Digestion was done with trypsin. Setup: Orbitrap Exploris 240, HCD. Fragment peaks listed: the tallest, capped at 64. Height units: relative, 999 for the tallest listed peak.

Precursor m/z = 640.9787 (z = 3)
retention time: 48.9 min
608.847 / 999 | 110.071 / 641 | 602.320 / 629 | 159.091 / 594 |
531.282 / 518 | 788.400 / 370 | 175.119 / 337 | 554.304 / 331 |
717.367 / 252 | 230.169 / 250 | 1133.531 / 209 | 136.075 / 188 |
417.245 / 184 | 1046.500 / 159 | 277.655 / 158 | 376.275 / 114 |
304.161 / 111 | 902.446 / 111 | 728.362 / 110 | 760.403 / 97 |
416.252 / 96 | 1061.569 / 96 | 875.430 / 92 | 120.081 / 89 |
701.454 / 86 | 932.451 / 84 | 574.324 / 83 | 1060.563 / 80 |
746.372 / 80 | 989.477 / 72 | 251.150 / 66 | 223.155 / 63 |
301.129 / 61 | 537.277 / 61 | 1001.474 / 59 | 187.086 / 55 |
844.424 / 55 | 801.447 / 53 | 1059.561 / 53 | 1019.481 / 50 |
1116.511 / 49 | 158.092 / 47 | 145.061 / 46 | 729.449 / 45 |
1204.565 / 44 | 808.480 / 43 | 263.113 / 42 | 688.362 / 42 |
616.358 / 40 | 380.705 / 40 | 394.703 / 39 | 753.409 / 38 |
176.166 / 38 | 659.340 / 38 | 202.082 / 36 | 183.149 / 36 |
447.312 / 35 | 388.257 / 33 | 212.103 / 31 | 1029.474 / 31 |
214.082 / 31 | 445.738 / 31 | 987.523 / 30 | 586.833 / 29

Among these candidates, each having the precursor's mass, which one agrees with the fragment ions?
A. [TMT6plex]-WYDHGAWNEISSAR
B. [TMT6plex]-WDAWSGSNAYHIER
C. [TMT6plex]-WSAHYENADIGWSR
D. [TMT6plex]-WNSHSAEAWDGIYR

B fits best.

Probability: 99%
Fragment annotation:
110.071 → H immonium
136.075 → Y immonium
145.061 → internal-SG
158.092 → y1-17
159.091 → W immonium
175.119 → y1
202.082 → internal-SN
223.155 → internal-HI-28
230.169 → tag ion
251.150 → internal-HI
277.655 → y4^2
301.129 → internal-YH
304.161 → y2
388.257 → a1
394.703 → y6^2
416.252 → b1
417.245 → y3
531.282 → b2
537.277 → y4-17
554.304 → y4
574.324 → a3
602.320 → b3
717.367 → y5
788.400 → b4
875.430 → b5
902.446 → y7
932.451 → b6
989.477 → y8
1001.474 → b7-18
1019.481 → b7
1029.474 → y9-17
1046.500 → y9
1116.511 → b8-17
1133.531 → b8
1204.565 → b9